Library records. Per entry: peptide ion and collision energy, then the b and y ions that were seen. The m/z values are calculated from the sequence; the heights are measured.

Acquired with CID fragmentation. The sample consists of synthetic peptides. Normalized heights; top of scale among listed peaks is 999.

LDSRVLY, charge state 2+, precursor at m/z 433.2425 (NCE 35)
<pre>
mz 182.081 abund 589 = y1
mz 229.118 abund 230 = b2
mz 295.165 abund 110 = y2
mz 316.150 abund 10 = b3
mz 342.706 abund 170 = b6(2+)
mz 394.234 abund 20 = y3
mz 472.251 abund 40 = b4
mz 550.335 abund 30 = y4
mz 571.320 abund 180 = b5
mz 637.367 abund 559 = y5
mz 684.404 abund 999 = b6
mz 752.394 abund 140 = y6
</pre>

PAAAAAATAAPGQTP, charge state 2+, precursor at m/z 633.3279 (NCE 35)
<pre>
mz 217.118 abund 50 = y2
mz 311.171 abund 10 = b4
mz 382.208 abund 30 = b5
mz 453.246 abund 70 = b6
mz 499.251 abund 999 = y5
mz 524.283 abund 210 = b7
mz 570.288 abund 350 = y6
mz 625.330 abund 599 = b8
mz 696.367 abund 290 = b9
mz 742.373 abund 180 = y8
mz 767.405 abund 989 = b10
mz 813.410 abund 70 = y9
mz 884.447 abund 20 = y10
mz 1049.537 abund 160 = b13
mz 1150.585 abund 260 = b14
</pre>

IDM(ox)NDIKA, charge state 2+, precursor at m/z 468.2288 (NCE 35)
<pre>
mz 218.150 abund 100 = y2
mz 229.118 abund 40 = b2
mz 331.234 abund 180 = y3
mz 354.173 abund 60 = y6(2+)
mz 376.154 abund 20 = b3
mz 411.687 abund 80 = y7(2+)
mz 423.705 abund 999 = b7(2+)
mz 446.261 abund 150 = y4
mz 490.197 abund 20 = b4
mz 560.304 abund 40 = y5
mz 605.224 abund 210 = b5
mz 707.339 abund 110 = y6
mz 718.308 abund 350 = b6
mz 822.366 abund 110 = y7
mz 846.403 abund 20 = b7
</pre>

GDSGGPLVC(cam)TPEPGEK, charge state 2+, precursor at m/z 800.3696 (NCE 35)
<pre>
mz 374.131 abund 20 = b5
mz 430.230 abund 330 = y4
mz 559.272 abund 40 = y5
mz 584.267 abund 90 = b7
mz 613.808 abund 210 = y11(2+)
mz 642.319 abund 50 = y12(2+)
mz 656.325 abund 270 = y6
mz 670.829 abund 60 = y13(2+)
mz 683.336 abund 330 = b8
mz 714.345 abund 100 = y14(2+)
mz 757.373 abund 250 = y7
mz 843.367 abund 100 = b9
mz 917.403 abund 999 = y8
mz 944.414 abund 100 = b10
mz 1016.472 abund 280 = y9
mz 1041.467 abund 30 = b11
mz 1129.556 abund 20 = y10
mz 1170.510 abund 220 = b12
mz 1226.609 abund 80 = y11
mz 1283.630 abund 20 = y12
mz 1453.626 abund 30 = b15
</pre>

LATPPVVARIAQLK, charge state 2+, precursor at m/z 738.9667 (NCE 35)
<pre>
mz 260.197 abund 20 = y2
mz 286.176 abund 10 = b3
mz 388.255 abund 10 = y3
mz 459.293 abund 20 = y4
mz 499.329 abund 10 = y9(2+)
mz 547.856 abund 70 = y10(2+)
mz 572.377 abund 10 = y5
mz 579.350 abund 20 = b6
mz 596.382 abund 999 = y11(2+)
mz 609.372 abund 30 = b12(2+)
mz 646.906 abund 260 = y12(2+)
mz 665.914 abund 30 = b13(2+)
mz 678.419 abund 30 = b7
mz 682.425 abund 40 = y13(2+)
mz 728.478 abund 20 = y6
mz 799.515 abund 50 = y7
mz 898.583 abund 40 = y8
mz 905.557 abund 20 = b9
mz 997.652 abund 10 = y9
mz 1018.641 abund 20 = b10
mz 1089.678 abund 20 = b11
mz 1094.704 abund 80 = y10
mz 1191.757 abund 70 = y11
mz 1217.736 abund 40 = b12
mz 1330.821 abund 30 = b13
</pre>

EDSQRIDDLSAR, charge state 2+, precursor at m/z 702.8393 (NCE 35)
<pre>
mz 333.188 abund 10 = y3
mz 446.272 abund 659 = y4
mz 537.289 abund 20 = y9(2+)
mz 561.299 abund 240 = y5
mz 580.265 abund 10 = b10(2+)
mz 580.805 abund 999 = y10(2+)
mz 616.269 abund 20 = b5
mz 638.318 abund 190 = y11(2+)
mz 676.326 abund 70 = y6
mz 789.410 abund 70 = y7
mz 844.380 abund 220 = b7
mz 959.406 abund 599 = b8
mz 1072.491 abund 30 = b9
mz 1159.523 abund 10 = b10
mz 1230.560 abund 40 = b11
</pre>

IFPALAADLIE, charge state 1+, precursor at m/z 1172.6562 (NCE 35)
<pre>
mz 542.334 abund 20 = b5
mz 613.371 abund 40 = b6
mz 631.330 abund 20 = y6
mz 684.408 abund 60 = b7
mz 744.414 abund 50 = y7
mz 799.435 abund 120 = b8
mz 912.519 abund 749 = b9
mz 1025.603 abund 999 = b10
</pre>

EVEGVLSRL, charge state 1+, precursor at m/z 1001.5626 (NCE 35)
<pre>
mz 358.161 abund 40 = b3
mz 375.235 abund 20 = y3
mz 415.182 abund 20 = b4
mz 488.319 abund 30 = y4
mz 514.251 abund 40 = b5
mz 587.388 abund 20 = y5
mz 627.335 abund 70 = b6
mz 644.409 abund 999 = y6
mz 714.367 abund 30 = b7
mz 773.452 abund 40 = y7
mz 870.468 abund 669 = b8
mz 872.520 abund 470 = y8
</pre>

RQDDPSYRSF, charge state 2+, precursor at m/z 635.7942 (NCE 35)
<pre>
mz 400.194 abund 140 = b3
mz 509.739 abund 40 = b8(2+)
mz 515.221 abund 959 = b4
mz 553.255 abund 30 = b9(2+)
mz 756.367 abund 999 = y6
mz 862.369 abund 20 = b7
mz 871.394 abund 80 = y7
mz 1114.480 abund 10 = y9
</pre>

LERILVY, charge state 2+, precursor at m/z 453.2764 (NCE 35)
<pre>
mz 182.081 abund 490 = y1
mz 243.134 abund 30 = b2
mz 281.150 abund 170 = y2
mz 313.205 abund 20 = b5(2+)
mz 362.739 abund 160 = b6(2+)
mz 394.234 abund 10 = y3
mz 396.734 abund 10 = y6(2+)
mz 399.235 abund 30 = b3
mz 507.318 abund 10 = y4
mz 512.319 abund 30 = b4
mz 625.403 abund 250 = b5
mz 663.419 abund 50 = y5
mz 724.472 abund 999 = b6
</pre>

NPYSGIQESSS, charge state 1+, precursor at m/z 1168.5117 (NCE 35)
<pre>
mz 375.166 abund 40 = b3
mz 462.198 abund 30 = b4
mz 519.220 abund 80 = b5
mz 537.215 abund 80 = y5
mz 632.304 abund 529 = b6
mz 707.321 abund 70 = y7
mz 760.362 abund 360 = b7
mz 794.353 abund 500 = y8
mz 889.405 abund 999 = b8
mz 957.416 abund 480 = y9
mz 976.437 abund 719 = b9
mz 1054.469 abund 819 = y10
mz 1063.469 abund 500 = b10
</pre>